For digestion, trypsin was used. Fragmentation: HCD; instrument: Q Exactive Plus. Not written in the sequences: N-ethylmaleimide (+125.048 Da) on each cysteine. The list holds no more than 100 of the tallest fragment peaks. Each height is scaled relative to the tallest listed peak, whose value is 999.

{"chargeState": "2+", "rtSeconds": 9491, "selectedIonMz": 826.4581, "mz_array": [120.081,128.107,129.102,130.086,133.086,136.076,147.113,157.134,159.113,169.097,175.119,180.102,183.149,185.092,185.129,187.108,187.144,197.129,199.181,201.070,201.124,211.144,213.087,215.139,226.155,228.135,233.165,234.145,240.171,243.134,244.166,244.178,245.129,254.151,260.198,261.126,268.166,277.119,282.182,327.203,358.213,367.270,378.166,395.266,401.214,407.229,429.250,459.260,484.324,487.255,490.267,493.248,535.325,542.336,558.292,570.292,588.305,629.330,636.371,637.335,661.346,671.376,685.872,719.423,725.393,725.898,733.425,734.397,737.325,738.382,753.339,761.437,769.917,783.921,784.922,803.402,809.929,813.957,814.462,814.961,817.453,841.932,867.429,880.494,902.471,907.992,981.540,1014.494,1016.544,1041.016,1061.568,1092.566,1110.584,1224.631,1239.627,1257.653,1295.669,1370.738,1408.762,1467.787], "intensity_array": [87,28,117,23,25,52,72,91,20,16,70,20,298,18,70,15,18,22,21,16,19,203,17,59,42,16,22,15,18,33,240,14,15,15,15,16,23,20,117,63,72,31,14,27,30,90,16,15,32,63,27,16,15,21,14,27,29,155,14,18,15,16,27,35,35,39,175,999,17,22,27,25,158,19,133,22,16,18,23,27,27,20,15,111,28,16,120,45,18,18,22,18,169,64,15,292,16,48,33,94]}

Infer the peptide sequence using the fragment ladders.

A neutral mass of 1650.902 Da follows from the precursor at m/z 826.4581 with charge 2+.

y series, C-terminal end first, starting from the mass of water plus a proton (19.018):
y1 147.113: +128.095 = K
y2 244.166: +97.053 = P
y3 407.229: +163.063 = Y
y4 535.325: +128.096 = K
y5 636.371: +101.046 = T
y6 733.425: +97.054 = P
y7 880.494: +147.069 = F
y8 981.540: +101.046 = T
y9 1110.584: +129.044 = E
y10 1257.653: +147.069 = F
y11 1370.738: +113.085 = L/I
y12 1467.787: +97.049 = P
Remainder from the last y ion to MH+: 184.12 = a gap (could be A + L/I, in either order)

For the b series, read from the N-terminus and start from a proton (1.007):
b2 185.129: +184.122 = a gap (could be A + L/I, in either order)
b3 282.182: +97.053 = P
b4 395.266: +113.084 = L/I
b5 542.336: +147.070 = F
b6 671.376: +129.040 = E
b 1016.544: +345.168 = a stretch that the mass alone does not identify
b 1408.762: +392.218 = a stretch that the mass alone does not identify
Whole peptide (MH+, less water) minus the last b ion: 225.14 = a gap (could be K + P, in either order)

From these steps alone: {184.122}PLFETFPTKYPK. Leu and Ile weigh the same, so both are written L.

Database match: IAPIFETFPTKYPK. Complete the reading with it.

IA accounts for the 184.122 gap (calc. 184.121).
The peptide's calculated mass is 1650.902 Da.

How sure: near certain, 99%
Fragment assignments: 120.08 (F immonium) | 129.10 (y1-H2O) | 130.09 (y1-NH3) | 136.08 (Y immonium) | 147.11 (y1) | 157.13 (a2) | 169.10 (internal AP) | 183.15 (internal PI-CO) | 185.13 (b2) | 211.14 (internal PI) | 226.16 (y2-H2O) | 244.17 (y2) | 245.13 (internal FP) | 261.13 (internal YP) | 277.12 (internal FE) | 282.18 (b3) | 327.20 (internal PTK) | 358.21 (internal PIF) | 367.27 (a4) | 378.17 (internal FET) | 395.27 (b4) | 407.23 (y3) | 429.25 (internal APIF) | 487.26 (internal PIFE) | 490.27 (internal PTKY) | 535.33 (y4) | 542.34 (b5) | 588.31 (internal PIFET) | 629.33 (y10++) | 636.37 (y5) | 671.38 (b6) | 685.87 (y11++) | 725.39 (y12-H2O++) | 725.90 (y12-H2O++ M+1) | 733.43 (y6) | 734.40 (y12++) | 769.92 (y13++) | 817.45 (prec-H2O++) | 880.49 (y7) | 981.54 (y8) | 1016.54 (b9) | 1092.57 (y9-H2O) | 1110.58 (y9) | 1257.65 (y10) | 1370.74 (y11) | 1408.76 (b12) | 1467.79 (y12)